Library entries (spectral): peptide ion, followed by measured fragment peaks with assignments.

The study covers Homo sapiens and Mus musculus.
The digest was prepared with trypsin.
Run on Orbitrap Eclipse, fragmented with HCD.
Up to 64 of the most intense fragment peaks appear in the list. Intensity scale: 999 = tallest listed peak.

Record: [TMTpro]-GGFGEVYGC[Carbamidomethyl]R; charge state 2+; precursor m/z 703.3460
120.080: 46 [immonium F]
136.075: 129 [immonium Y]
158.092: 65 [y1-NH3]
175.119: 230 [y1]
181.474: 177
181.481: 114
187.071: 63
201.032: 31
205.097: 39
218.059: 97
230.170: 108
233.180: 78
286.139: 33 [int. GEV]
305.214: 88 [whole tag]
318.123: 109 [y2-NH3]
334.139: 39 [int. FGE]
348.257: 40
362.236: 60 [b1]
375.145: 148 [y3-NH3]
376.251: 59
381.123: 53 [int. YGC[Carbamidomethyl]]
392.171: 67 [y3]
419.258: 54 [b2]
451.320: 36
484.307: 49
519.825: 90
538.208: 103 [y4-NH3]
538.332: 32 [a3]
555.234: 75 [y4]
566.326: 48 [b3]
568.853: 32
592.257: 44
603.871: 51
604.372: 53
623.347: 80 [b4]
654.303: 175 [y5]
663.328: 50
691.323: 38
692.426: 81
724.394: 59 [a5]
752.390: 258 [b5]
840.366: 37 [y7]
841.369: 57
851.458: 95 [b6]
852.461: 101 [b6 13C]
988.438: 43
1045.459: 83
1102.481: 75
1154.541: 43
1159.501: 33
1174.515: 73
1177.526: 74
1227.534: 60
1228.527: 239
1231.538: 70
1232.541: 84
1233.543: 110
1234.545: 143
1244.550: 114
1245.552: 999
1249.563: 344
1250.567: 469
1251.570: 605
1274.549: 52
Confidence: 99%

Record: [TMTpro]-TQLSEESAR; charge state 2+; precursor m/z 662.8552
158.092: 95 [y1-NH3]
175.118: 293 [y1]
181.473: 164
181.480: 204
199.071: 36
217.081: 50
229.129: 36 [y2-NH3]
230.170: 78
232.176: 30
233.180: 63
246.156: 38 [y2]
305.214: 100 [whole tag]
315.177: 23 [y3-H2O]
316.161: 35 [y3-NH3]
333.188: 202 [y3]
346.124: 35 [int. SEE]
362.236: 32
378.267: 26 [a1]
388.288: 36
406.262: 72 [b1]
419.257: 98
451.320: 68
462.230: 144 [y4]
516.309: 36 [b2-H2O]
534.320: 124 [b2]
548.372: 23
592.278: 28
619.408: 23 [a3]
647.404: 85 [b3]
654.350: 57
678.304: 67 [y6]
717.430: 21
734.436: 47 [b4]
791.390: 24 [y7]
792.392: 61
863.478: 35 [b5]
864.481: 61
902.425: 32 [y8-NH3]
920.449: 77
965.530: 25
993.523: 42
1021.496: 55
1075.510: 29
1078.514: 23
1093.531: 77
1096.542: 57
1117.529: 23
1120.538: 39
1125.552: 24
1134.551: 27
1146.553: 95
1147.545: 198
1150.558: 52
1151.563: 65
1152.562: 74
1153.565: 86
1163.564: 124
1164.568: 999
1164.668: 26
1165.667: 26
1168.579: 299
1169.582: 361
1170.586: 421
1193.564: 57
Confidence: 99%

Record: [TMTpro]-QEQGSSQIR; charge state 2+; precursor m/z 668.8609
156.113: 29
158.092: 72 [y1-NH3]
175.119: 323 [y1]
181.479: 85
216.098: 47
230.170: 61
233.180: 53
239.114: 39
240.098: 87
255.110: 28
258.108: 28
271.177: 78 [y2-NH3]
288.203: 55 [y2]
297.119: 33
305.215: 62 [whole tag]
342.141: 37
368.157: 42
374.202: 51
399.236: 29 [y3-NH3]
405.278: 61 [a1]
416.262: 41 [y3]
433.273: 168 [b1]
453.173: 35
503.294: 58 [y4]
534.321: 31 [a2]
562.316: 120 [b2]
590.326: 35 [y5]
630.320: 28 [y6-NH3]
647.347: 119 [y6]
690.374: 87 [b3]
723.432: 36
747.396: 100 [b4]
757.395: 42 [y7-H2O]
758.379: 70 [y7-NH3]
775.405: 271 [y7]
806.432: 29 [a5]
816.416: 31 [b5-H2O]
834.428: 73 [b5]
886.435: 34 [y8-H2O]
903.448: 52 [b6-H2O]
904.447: 158 [y8]
921.459: 60 [b6]
1031.507: 35 [b7-H2O]
1032.505: 62
1049.518: 82 [b7]
1086.521: 27
1089.527: 45
1104.541: 70
1107.550: 102
1140.544: 28
1141.531: 28
1145.560: 43
1157.567: 62
1158.552: 309
1161.564: 61
1162.568: 97
1163.570: 105
1164.571: 181
1175.576: 999
1179.587: 317
1180.590: 379
1181.594: 537
1204.573: 62
1206.578: 39
Confidence: 99%

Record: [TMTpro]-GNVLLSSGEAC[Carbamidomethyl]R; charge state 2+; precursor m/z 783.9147
158.092: 91 [y1-NH3]
175.119: 366 [y1]
181.474: 246
181.481: 71
187.071: 49 [int. GE]
203.060: 42
230.170: 135
232.075: 84 [int. AC[Carbamidomethyl]]
233.180: 91
275.117: 52
305.215: 79 [whole tag]
318.123: 255 [y2-NH3]
327.203: 47 [int. NVL]
335.150: 76 [y2]
344.720: 45
362.236: 117 [b1]
389.160: 121 [y3-NH3]
397.185: 51
403.204: 42
406.187: 488 [y3]
448.284: 62 [a2]
451.320: 89
476.279: 351 [b2]
547.353: 216 [a3]
575.225: 49 [y5-NH3]
575.347: 527 [b3]
592.251: 126 [y5]
660.437: 59 [a4]
662.256: 55 [y6-NH3]
679.283: 144 [y6]
688.431: 482 [b4]
749.288: 59 [y7-NH3]
766.315: 276 [y7]
801.516: 155 [b5]
862.372: 58 [y8-NH3]
879.399: 261 [y8]
888.546: 66 [b6]
894.382: 54
982.485: 43
992.482: 262 [y9]
1002.466: 49
1091.551: 152 [y10]
1161.643: 51 [b9]
1188.567: 105 [y11-NH3]
1205.592: 101 [y11]
1262.614: 138
1319.642: 58
1334.649: 104
1337.658: 169
1341.626: 49
1342.627: 53
1346.645: 43
1347.646: 46
1375.667: 42
1376.668: 61
1387.673: 68
1388.661: 266
1391.673: 105
1392.676: 163
1394.679: 223
1405.685: 999
1409.696: 631
1411.704: 991
1434.679: 57
Confidence: 99%

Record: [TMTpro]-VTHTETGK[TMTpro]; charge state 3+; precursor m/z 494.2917
140.070: 47
147.076: 71
167.093: 42
169.133: 66
170.045: 40
175.119: 56
179.169: 45
181.475: 178
193.108: 67
195.087: 54
203.102: 136 [int. TE-CO]
211.119: 74 [int. TH-CO]
221.103: 64 [int. TH-H2O]
230.170: 157
231.097: 57 [int. TE]
232.177: 64
233.180: 180
239.114: 180 [int. TH]
305.214: 430 [whole tag]
307.701: 216
312.693: 74 [b3-H2O^2]
321.698: 272 [b3^2]
322.151: 47
323.225: 207
348.257: 45
349.219: 190
350.209: 90
358.225: 53
363.217: 277 [b4-H2O^2]
372.222: 120 [b4^2]
376.252: 52
376.288: 242 [a1]
388.288: 125
404.283: 622 [b1]
413.741: 125
420.241: 53 [y5^2]
427.738: 56 [b5-H2O^2]
451.193: 40
451.320: 252 [y1]
461.304: 197
461.341: 53
477.336: 66 [a2]
479.767: 40 [y6-H2O^2]
483.323: 86
485.286: 165
487.320: 326 [b2-H2O]
497.321: 91
505.331: 999 [b2]
508.341: 383 [y2]
609.389: 417 [y3]
614.394: 105 [a3]
642.390: 92 [b3]
660.828: 46
665.358: 45
720.420: 61 [y4-H2O]
738.431: 156 [y4]
808.428: 78
809.427: 95
812.444: 40
814.449: 48
821.468: 39 [y5-H2O]
839.478: 151 [y5]
1158.502: 66
1160.502: 42
Confidence: 99%